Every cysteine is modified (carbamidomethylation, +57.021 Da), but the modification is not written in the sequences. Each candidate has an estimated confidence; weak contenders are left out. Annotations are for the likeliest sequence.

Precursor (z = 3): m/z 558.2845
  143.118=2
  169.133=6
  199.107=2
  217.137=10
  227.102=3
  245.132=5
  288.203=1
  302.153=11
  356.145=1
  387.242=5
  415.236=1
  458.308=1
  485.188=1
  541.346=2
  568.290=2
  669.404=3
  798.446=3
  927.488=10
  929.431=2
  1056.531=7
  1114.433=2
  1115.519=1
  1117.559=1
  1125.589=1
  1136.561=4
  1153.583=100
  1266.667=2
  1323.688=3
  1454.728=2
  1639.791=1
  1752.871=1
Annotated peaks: nothing assigned
Peptide matches: no confident match
Neutral mass: 1671.832 Da

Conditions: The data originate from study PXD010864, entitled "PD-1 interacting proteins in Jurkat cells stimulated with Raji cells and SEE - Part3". Material from Homo sapiens was analysed. Experimental condition: strain: Jurkat T cells with Raji B cells; material: cell lysate; extract: Strep-Tactin affinity purification of PD-1 complexes. The proteins underwent trypsin digestion. Instrument: Orbitrap Fusion Lumos. Peaks come from MaxQuant's processed lists, in which most multiply charged fragments are given as 1+.